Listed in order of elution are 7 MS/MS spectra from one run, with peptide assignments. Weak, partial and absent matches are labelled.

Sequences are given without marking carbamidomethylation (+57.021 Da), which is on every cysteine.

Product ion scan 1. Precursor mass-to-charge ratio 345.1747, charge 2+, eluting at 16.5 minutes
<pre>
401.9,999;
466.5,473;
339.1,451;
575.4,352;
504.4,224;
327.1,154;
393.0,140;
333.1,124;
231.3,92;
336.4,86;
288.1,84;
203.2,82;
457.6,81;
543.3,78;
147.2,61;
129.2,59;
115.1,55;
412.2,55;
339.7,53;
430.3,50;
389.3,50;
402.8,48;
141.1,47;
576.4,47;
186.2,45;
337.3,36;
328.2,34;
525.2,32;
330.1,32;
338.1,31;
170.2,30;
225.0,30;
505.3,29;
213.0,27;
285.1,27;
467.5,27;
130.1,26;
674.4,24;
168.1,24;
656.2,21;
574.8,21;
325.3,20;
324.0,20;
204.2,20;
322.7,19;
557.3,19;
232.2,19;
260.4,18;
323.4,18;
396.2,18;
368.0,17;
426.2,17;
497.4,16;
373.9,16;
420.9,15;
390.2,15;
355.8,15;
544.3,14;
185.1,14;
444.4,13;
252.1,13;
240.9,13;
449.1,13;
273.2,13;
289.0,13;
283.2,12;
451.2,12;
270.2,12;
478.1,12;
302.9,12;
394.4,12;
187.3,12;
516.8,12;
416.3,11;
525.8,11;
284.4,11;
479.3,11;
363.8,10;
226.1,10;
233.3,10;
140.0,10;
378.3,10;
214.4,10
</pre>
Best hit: GGAN[+0.9840]EIK [near certain, 98%]
Molecular formula: C28H48N8O12
Error: -6.3 ppm
Intensity explained: 26%
Assigned peaks:
m/z 147.2: y1 +K
m/z 389.3: y3 +EI
m/z 504.4: y4 +N[+0.9840]
m/z 575.4: y5 +A
m/z 288.1: y5(2+)
m/z 115.1: b2 +GG
m/z 186.2: b3 +A
m/z 430.3: b5 +N[+0.9840]E
m/z 543.3: b6 +I
m/z 129.2: y1-H2O
m/z 168.1: b3-H2O
m/z 412.2: b5-H2O
m/z 336.4: precursor-H2O(2+)
m/z 390.2: y3+i
m/z 505.3: y4+i
m/z 544.3: b6+i
m/z 576.4: y5+i

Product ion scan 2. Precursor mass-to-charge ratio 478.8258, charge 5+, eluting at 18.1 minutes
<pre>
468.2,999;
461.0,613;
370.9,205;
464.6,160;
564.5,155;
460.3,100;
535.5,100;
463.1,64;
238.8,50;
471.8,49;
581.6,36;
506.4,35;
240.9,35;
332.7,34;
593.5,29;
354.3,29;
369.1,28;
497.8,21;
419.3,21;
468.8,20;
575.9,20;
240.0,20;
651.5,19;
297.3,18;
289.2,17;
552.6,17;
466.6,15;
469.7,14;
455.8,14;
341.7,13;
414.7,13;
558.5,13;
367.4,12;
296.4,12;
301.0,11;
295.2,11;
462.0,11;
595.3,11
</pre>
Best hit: ETHGSTSSSSKPPLDGN[+0.9840]NKGSSSK [long shot, 25%]; or ETHGSTSSSSKPPLDGNN[+0.9840]KGSSSK [long shot, 25%]
Assigned peaks (first sequence):
m/z 354.3: y7(2+)
m/z 497.8: y10(2+) +DGN[+0.9840]
m/z 535.5: y16(3+)
m/z 564.5: y17(3+) +S

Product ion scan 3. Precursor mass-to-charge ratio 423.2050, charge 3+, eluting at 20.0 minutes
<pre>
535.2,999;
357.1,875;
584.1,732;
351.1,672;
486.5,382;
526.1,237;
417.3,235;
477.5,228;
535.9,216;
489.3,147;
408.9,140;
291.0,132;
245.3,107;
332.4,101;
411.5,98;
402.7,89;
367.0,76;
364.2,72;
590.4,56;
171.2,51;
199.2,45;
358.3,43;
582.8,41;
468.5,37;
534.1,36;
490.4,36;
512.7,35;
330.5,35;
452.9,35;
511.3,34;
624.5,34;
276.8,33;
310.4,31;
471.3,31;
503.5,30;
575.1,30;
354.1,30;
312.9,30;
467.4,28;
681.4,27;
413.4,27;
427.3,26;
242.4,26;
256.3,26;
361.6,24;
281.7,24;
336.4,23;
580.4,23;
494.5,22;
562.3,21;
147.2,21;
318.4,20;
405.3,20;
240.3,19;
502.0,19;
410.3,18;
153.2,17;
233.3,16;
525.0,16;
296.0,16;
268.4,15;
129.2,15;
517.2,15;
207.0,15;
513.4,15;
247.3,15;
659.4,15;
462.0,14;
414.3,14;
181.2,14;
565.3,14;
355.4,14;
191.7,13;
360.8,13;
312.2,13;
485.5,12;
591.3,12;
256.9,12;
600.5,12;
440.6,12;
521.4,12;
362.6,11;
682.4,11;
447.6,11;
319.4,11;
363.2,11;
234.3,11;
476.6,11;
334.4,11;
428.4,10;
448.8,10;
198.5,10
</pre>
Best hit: TPGRVS[+79.9663]TPTGSK [very likely, 90%]; or TPGRVST[+79.9663]PTGSK [long shot, 5%]
Molecular formula: C49H87N16O21P
Error: -3.0 ppm
Intensity explained: 57%
Species: Arabidopsis thaliana
Assigned peaks (first sequence):
m/z 147.2: y1 +K
m/z 489.3: y5
m/z 245.3: y5(2+)
m/z 590.4: y6 +T
m/z 535.2: y10(2+)
m/z 584.1: y11(2+) +P
m/z 199.2: b2 +TP
m/z 511.3: b5 +GRV
m/z 471.3: y5-H2O
m/z 332.4: y9-H2O(3+)
m/z 486.5: y10-H3PO4(2+)
m/z 580.4: b6-H3PO4
m/z 291.0: b6-H3PO4(2+)
m/z 681.4: b7-H3PO4
m/z 171.2: a2
m/z 357.1: y11-H3PO4(3+) or y10(3+)
m/z 417.3: precursor-H2O(3+)
m/z 490.4: y5+i
m/z 591.3: y6+i
m/z 682.4: b7-H3PO4+i

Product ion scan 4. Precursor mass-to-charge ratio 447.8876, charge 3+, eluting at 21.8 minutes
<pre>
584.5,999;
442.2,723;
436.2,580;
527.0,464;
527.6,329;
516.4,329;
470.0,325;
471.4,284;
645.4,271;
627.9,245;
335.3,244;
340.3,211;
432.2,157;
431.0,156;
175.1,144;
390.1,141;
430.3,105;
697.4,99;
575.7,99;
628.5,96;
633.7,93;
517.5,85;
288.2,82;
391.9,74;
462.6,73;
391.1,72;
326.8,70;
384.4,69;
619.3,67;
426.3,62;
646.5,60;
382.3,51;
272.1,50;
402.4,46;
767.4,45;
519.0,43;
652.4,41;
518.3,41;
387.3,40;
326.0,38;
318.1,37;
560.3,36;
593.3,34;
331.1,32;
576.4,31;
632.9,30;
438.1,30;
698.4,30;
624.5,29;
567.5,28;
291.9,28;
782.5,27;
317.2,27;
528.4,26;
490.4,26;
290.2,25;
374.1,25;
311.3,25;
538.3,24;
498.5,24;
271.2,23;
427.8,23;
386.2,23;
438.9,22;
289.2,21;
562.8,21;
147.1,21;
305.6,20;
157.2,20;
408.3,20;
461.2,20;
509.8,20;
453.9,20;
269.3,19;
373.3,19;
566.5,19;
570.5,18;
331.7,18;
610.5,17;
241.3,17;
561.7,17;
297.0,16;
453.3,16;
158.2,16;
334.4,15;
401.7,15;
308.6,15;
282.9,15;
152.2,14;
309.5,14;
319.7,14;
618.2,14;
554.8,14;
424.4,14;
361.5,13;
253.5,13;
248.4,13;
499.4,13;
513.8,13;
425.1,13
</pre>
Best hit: SSN[+0.9840]NRHEDLLR [very likely, 95%]
Molecular formula: C53H88N20O21
Error: -1.7 ppm
Intensity explained: 55%
Assigned peaks:
m/z 288.2: y2 +LR
m/z 516.4: y4 +DL
m/z 645.4: y5 +E
m/z 782.5: y6 +H
m/z 470.0: y7(2+) +R
m/z 527.0: y8(2+) +N
m/z 627.9: y10(2+) +SN[+0.9840]
m/z 290.2: b3 +SSN[+0.9840]
m/z 560.3: b5 +NR
m/z 697.4: b6 +H
m/z 471.4: b8(2+) +ED
m/z 386.2: b4-H2O
m/z 340.3: b6-H2O(2+)
m/z 147.1: a2
m/z 175.1: y1 or b2
m/z 390.1: y9(3+) or b10(3+)
m/z 584.5: y9(2+) or b10(2+)
m/z 442.2: precursor-H2O(3+)
m/z 517.5: y4+i
m/z 646.5: y5+i
m/z 698.4: b6+i

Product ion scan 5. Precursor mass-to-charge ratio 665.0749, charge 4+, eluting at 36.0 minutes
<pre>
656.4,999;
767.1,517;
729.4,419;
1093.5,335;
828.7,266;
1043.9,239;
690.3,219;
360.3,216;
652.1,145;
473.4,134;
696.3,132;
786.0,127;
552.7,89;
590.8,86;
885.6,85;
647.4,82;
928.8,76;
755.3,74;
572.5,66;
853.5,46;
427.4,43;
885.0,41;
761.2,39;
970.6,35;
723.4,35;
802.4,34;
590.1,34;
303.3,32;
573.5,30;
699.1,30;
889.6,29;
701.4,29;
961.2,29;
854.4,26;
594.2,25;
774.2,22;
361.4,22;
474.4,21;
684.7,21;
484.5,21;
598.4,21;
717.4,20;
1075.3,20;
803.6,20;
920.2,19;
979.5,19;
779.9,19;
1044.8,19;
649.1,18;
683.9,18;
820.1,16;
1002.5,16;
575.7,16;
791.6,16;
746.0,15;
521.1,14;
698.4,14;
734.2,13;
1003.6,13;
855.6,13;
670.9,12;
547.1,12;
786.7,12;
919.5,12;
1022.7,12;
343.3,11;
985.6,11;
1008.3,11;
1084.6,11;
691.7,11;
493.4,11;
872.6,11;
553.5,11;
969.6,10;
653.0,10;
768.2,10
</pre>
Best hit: HEDLLRM[+15.9949]EPEELM[+15.9949]LSTEVIGQR [likely, 65%]; or H[+15.9949]EDLLRMEPEELM[+15.9949]LSTEVIGQR [long shot, 5%]
Assigned peaks (first sequence):
m/z 303.3: y2 +QR
m/z 360.3: y3 +G
m/z 473.4: y4 +I
m/z 572.5: y5 +V
m/z 701.4: y6 +E
m/z 802.4: y7 +T
m/z 889.6: y8 +S
m/z 552.7: b13(3+)
m/z 885.0: b14(2+) +L
m/z 590.8: b14(3+)
m/z 1043.9: b17(2+) +STE
m/z 729.4: b18(3+) +V
m/z 767.1: b19(3+) +I
m/z 786.0: b20(3+) +G
m/z 690.3: b17-H2O(3+) or b11-NH3(2+)
m/z 696.3: b17(3+) or y12(2+)
m/z 828.7: b13(2+) or b21(3+)
m/z 361.4: y3+i
m/z 474.4: y4+i
m/z 573.5: y5+i
m/z 803.6: y7+i

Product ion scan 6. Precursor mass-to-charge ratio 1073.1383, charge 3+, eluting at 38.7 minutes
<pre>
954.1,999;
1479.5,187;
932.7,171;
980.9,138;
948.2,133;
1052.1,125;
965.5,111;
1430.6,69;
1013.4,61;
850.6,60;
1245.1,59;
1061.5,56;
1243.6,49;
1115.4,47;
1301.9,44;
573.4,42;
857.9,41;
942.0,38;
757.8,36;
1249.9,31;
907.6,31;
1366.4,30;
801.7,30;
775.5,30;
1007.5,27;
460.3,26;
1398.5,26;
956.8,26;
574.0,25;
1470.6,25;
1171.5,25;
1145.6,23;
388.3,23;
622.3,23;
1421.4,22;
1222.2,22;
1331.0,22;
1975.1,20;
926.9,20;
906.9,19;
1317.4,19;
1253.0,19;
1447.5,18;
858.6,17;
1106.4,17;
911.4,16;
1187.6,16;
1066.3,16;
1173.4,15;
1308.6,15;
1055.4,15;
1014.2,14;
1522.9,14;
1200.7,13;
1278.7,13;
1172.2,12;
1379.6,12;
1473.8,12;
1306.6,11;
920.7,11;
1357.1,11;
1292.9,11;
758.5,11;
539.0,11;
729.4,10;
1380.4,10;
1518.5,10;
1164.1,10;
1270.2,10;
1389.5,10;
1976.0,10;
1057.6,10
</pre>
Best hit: MEPEELM[+15.9949]LSTEVIGQRDS[+79.9663]WDLSDRER [near certain, 98%]
Molecular formula: C130H210N37O52PS2
Error: -5.4 ppm
Intensity explained: 61%
Assigned peaks:
m/z 460.3: y3 +RER
m/z 775.5: y6 +LSD
m/z 388.3: y6(2+)
m/z 1243.6: y9 +S[+79.9663]WD
m/z 622.3: y9(2+)
m/z 757.8: y11(2+) +RD
m/z 850.6: y13(2+) +GQ
m/z 956.8: y15(2+) +VI
m/z 1171.5: y19(2+)
m/z 1245.1: y20(2+) +M[+15.9949]
m/z 1301.9: y21(2+) +L
m/z 1366.4: y22(2+) +E
m/z 1479.5: y24(2+) +PE
m/z 1222.2: b20(2+)
m/z 1145.6: y9-H3PO4
m/z 573.4: y9-H3PO4(2+)
m/z 801.7: y13-H3PO4(2+)
m/z 857.9: y14-H3PO4(2+)
m/z 1331.0: b23-H3PO4(2+)
m/z 948.2: y15-NH3(2+) or y23-H2O(3+)
m/z 954.1: y23(3+) or y24-H3PO4(3+)
m/z 980.9: y24-NH3(3+) or y24-H2O(3+)

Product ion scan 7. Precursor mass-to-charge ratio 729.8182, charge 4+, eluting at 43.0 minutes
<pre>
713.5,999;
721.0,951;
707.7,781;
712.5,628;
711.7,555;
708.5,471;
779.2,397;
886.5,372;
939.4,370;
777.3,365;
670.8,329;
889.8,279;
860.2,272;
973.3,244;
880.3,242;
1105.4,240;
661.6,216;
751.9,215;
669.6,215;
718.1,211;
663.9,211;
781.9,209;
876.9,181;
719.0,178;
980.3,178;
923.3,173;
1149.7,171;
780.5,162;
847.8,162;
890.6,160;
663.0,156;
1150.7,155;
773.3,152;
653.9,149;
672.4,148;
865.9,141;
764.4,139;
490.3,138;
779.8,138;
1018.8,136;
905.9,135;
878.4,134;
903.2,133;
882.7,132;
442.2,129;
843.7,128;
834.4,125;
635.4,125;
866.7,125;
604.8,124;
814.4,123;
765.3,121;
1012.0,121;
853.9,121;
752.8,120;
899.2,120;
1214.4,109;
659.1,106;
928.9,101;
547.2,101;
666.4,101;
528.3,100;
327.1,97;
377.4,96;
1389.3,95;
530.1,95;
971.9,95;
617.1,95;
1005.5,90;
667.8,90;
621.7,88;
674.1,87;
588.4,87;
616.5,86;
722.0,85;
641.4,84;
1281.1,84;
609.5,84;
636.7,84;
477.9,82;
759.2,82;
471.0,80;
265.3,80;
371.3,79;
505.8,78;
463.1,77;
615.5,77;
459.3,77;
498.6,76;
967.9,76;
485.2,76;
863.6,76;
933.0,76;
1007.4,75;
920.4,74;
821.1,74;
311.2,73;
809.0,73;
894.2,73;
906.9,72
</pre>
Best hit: MEPEELMLSTEVIGQRDS[+79.9663]WDLSDR [very likely, 90%]
Molecular formula: C119H191N32O47PS2
Error: -9.6 ppm
Intensity explained: 17%
Assigned peaks:
m/z 490.3: y4
m/z 615.5: y9(2+)
m/z 707.7: y11(2+) +GQ
m/z 764.4: y12(2+) +I
m/z 878.4: y14(2+) +EV
m/z 928.9: y15(2+) +T
m/z 886.5: y22(3+)
m/z 973.3: b8
m/z 751.9: b13(2+)
m/z 780.5: b14(2+) +G
m/z 1214.4: b20(2+)
m/z 459.3: a4
m/z 860.2: b7 or y7-H3PO4
m/z 980.3: b17(2+) or y17-H3PO4(2+)

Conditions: The analysed material came from Arabidopsis thaliana. The study examines autophosphorylation sites of recombinant Arabidopsis phototropin2 (Phot2). Wild-type Phot2 or a kinase-dead derivative (Phot2-DN) was incubated with ATP under different conditions, such as blue light or darkness, and then analysed for phosphorylation. Experimental condition: material: recombinant phototropin2 protein; genotype: wild type Phot2. Protein cleavage by trypsin. These are CID spectra acquired on LTQ Orbitrap. Expect fragment mass errors of up to 0.5 m/z.